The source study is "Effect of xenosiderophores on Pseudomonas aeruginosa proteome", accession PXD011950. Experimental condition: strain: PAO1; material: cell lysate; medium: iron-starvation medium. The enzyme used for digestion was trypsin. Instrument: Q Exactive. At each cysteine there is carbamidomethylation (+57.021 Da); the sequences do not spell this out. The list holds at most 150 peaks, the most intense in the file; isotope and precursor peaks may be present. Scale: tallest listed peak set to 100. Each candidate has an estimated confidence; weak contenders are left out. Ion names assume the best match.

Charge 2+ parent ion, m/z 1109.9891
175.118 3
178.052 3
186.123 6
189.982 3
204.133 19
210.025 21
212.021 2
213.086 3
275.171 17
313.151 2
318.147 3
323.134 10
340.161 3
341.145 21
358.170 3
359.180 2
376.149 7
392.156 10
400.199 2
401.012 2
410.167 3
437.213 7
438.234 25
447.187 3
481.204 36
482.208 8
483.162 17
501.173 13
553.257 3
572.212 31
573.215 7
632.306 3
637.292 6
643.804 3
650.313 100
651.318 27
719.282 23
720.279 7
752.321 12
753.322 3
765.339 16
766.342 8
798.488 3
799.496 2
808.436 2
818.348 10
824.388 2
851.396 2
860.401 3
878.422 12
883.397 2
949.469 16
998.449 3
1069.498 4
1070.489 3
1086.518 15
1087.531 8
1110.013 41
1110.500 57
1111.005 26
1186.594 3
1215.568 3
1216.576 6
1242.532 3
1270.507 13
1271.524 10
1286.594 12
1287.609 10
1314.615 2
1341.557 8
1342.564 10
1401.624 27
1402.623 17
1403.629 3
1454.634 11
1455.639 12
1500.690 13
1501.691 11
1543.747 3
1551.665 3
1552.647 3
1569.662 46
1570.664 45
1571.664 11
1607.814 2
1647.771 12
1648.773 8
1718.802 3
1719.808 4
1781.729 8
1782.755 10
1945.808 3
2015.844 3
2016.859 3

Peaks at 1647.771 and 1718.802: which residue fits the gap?
The interval measures 71.031 and matches alanine (A), residue mass 71.037.

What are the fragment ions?
186.123 is y2-H2O, 204.133 is y2, 213.086 is internal DP, 275.171 is y3, 313.151 is a4, 323.134 is b4-H2O, 341.145 is b4, 376.149 is internal PDY, 437.213 is internal HALD, 438.234 is y4, 447.187 is internal PDYA, 483.162 is b5-H2O, 501.173 is b5, 553.257 is y5, 572.212 is b6, 573.215 is b6 isotope, 632.306 is y6-H2O, 643.804 is y12++, 650.313 is y6, 651.318 is y6 isotope, 719.282 is b7, 720.279 is b7 isotope, 765.339 is y7, 766.342 is y7 isotope, 818.348 is b8, 824.388 is y15++, 851.396 is y16-NH3++, 860.401 is y8-H2O, 878.422 is y8, 949.469 is y9, 1069.498 is y10-NH3, 1086.518 is y10, 1087.531 is y10 isotope, 1215.568 is y11, 1270.507 is b12, 1286.594 is y12, 1287.609 is y12 isotope, 1341.557 is b13, 1342.564 is b13 isotope, 1401.624 is y13, 1402.623 is y13 isotope, 1403.629 is y13 2nd isotope, 1454.634 is b14, 1455.639 is b14 isotope, 1500.690 is y14, 1501.691 is y14 isotope, 1551.665 is b15-H2O, 1552.647 is b15-NH3, 1569.662 is b15, 1570.664 is b15 isotope, 1571.664 is b15 2nd isotope, 1647.771 is y15, 1648.773 is y15 isotope, 1718.802 is y16, 1719.808 is y16 isotope, 1781.729 is b17, 2015.844 is b19, 2016.859 is b19 isotope

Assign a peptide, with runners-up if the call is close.
(-17.03)-QGATCAFVDAEHALDPDYAGK
Estimated probability: 0.99

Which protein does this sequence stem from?
Protein RecA (recA, P08280), residues 85 to 105.

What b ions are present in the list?
b4, b5, b6, b7, b8, b12, b13, b14, b15, b17 and b19.

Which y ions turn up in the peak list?
y2, y3, y4, y5, y6, y7, y8, y9, y10, y11, y12, y13, y14, y15 and y16.